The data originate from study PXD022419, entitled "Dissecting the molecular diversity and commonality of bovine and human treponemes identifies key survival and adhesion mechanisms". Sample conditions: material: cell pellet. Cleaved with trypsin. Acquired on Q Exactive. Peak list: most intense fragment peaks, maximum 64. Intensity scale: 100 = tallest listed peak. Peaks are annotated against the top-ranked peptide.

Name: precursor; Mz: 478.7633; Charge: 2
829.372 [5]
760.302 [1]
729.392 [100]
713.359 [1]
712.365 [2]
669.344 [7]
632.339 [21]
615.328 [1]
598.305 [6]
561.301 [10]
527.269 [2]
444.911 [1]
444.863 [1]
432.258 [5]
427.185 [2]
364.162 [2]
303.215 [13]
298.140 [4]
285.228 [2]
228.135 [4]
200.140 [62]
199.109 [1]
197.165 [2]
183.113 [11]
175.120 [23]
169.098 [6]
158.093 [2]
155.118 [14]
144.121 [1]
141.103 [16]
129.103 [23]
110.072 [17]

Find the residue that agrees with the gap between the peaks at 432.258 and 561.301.
Subtraction gives 129.043, which matches the residue mass of glutamate (E) (129.043).

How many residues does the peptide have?
Number of residues: 8.

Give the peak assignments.
y1 175.120, y2 303.215, y3 432.258, y4 561.301, y5 632.339, y6 729.392, b2 228.135, y1-NH3 158.093, y6-NH3 712.365, a2 200.140, int(PA-CO) 141.103, int(PA) 169.098, int(PAE) 298.140, int(PAEE) 427.185

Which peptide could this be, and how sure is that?
NIPAEEKR, 99%

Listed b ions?
b2.